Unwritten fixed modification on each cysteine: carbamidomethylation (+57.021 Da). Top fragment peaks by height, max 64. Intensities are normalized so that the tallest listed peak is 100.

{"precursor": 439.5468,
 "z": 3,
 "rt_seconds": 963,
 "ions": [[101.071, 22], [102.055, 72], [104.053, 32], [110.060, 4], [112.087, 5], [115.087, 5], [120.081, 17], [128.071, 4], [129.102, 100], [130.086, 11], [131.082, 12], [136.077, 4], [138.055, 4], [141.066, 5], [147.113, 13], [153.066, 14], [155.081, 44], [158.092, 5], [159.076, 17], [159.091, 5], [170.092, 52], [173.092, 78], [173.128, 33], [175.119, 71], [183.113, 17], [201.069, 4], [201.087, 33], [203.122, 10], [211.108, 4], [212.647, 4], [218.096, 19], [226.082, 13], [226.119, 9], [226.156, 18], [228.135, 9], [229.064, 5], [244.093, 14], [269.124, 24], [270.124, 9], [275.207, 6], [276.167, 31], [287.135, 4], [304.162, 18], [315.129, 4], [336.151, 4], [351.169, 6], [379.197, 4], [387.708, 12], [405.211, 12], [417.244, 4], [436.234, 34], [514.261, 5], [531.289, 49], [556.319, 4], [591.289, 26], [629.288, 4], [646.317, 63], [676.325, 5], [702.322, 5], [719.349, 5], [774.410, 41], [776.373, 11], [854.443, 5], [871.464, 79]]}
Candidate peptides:
- AENMPKDNIER 0.99
Mods: none; Mass error: -0.4 ppm; Matched intensity: 54%; Cleavages seen: 9 of 10; Order not shown by the fragments: A1-E2
Fragment ions:
ion	m/z
imm E	102.055
imm M	104.053
imm R-NH3	112.087
y1-NH3	158.092
a2	173.092
y1	175.119
b2	201.087
int. EN-H2O	226.082
int. PK	226.156
int. NI	228.135
int. EN	244.093
a3	287.135
y2	304.162
b3	315.129
y6-NH3^2+	379.197
y6^2+	387.708
y3	417.244
y7^2+	436.234
y4-NH3	514.261
y4	531.289
y5-NH3	629.288
y5	646.317
y6	774.410
y7-NH3	854.443
y7	871.464

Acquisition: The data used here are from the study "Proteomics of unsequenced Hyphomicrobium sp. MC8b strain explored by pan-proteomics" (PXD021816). In terms of species, the sample is from Hyphomicrobium sp. MC8b. Experimental condition: strain: MC8b; material: cells; medium: mineral minimal medium; time: exponential phase; genome: PRJEB40967. Protease: trypsin. Measurements were performed with Q Exactive HF as the instrument.